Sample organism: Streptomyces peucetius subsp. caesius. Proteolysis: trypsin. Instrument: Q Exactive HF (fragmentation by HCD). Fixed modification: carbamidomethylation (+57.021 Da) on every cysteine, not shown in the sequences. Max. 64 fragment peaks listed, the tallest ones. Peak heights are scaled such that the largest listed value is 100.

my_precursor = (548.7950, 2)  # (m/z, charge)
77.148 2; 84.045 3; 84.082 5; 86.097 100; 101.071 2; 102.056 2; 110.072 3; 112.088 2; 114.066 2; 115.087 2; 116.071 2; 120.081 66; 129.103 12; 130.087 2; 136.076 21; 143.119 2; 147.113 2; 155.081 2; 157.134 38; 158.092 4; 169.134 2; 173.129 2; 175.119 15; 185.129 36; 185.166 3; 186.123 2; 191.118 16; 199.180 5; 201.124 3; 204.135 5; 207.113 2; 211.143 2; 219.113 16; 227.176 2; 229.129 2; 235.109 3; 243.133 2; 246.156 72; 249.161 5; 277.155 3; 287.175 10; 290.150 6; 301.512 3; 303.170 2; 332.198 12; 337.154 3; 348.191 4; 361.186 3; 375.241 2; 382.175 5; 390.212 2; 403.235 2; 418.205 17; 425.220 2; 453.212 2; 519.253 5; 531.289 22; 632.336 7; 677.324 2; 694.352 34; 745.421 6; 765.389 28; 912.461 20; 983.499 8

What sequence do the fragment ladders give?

The precursor ion at m/z 548.7950 carries charge 2+, so its neutral mass is 1095.575 Da.

From a start of water plus a proton (19.018), the y ions read from the C-terminal end:
y1 175.119: +156.101 = R
y2 246.156: +71.037 = A
y3 361.186: +115.030 = D
y4 418.205: +57.019 = G
y5 531.289: +113.084 = L/I
y6 694.352: +163.063 = Y
y7 765.389: +71.037 = A
y8 912.461: +147.072 = F
y9 983.499: +71.038 = A
Beyond the last y ion, up to the whole peptide (MH+): 113.08 = L/I

b series, N-terminal residue first, counted from a proton (1.007):
b2 185.129: +184.122 = possibly A + L/I
b3 332.198: +147.069 = F
b4 403.235: +71.037 = A

The peptide assignment is IAFAYLGDAR, for which the calculated mass is 1095.571 Da. The steps do not tell L from I, so the letters chosen there are not shown by the ladders.

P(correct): 0.99
Ions assigned: 86.097 imm. L/I, 112.088 imm. R-NH3, 120.081 imm. F, 136.076 imm. Y, 157.134 a2, 158.092 y1-NH3, 175.119 y1, 185.129 b2, 191.118 internal AF-CO, 207.113 internal AY-CO, 219.113 internal AF, 229.129 y2-NH3, 235.109 internal AY, 246.156 y2, 249.161 internal YL-CO, 277.155 internal YL, 290.150 internal AFA, 332.198 b3, 348.191 internal AYL, 361.186 y3, 375.241 a4, 382.175 internal FAY, 403.235 b4, 418.205 y4, 453.212 internal AFAY, 531.289 y5, 677.324 y6-NH3, 694.352 y6, 765.389 y7, 912.461 y8, 983.499 y9
Likely interfering peptide: ILEDDQALLLEQSR, charge 3, m/z 548.29; its peaks: 227.176 b2, 390.212 y3, 519.253 y4, 632.336 y5, 745.421 y6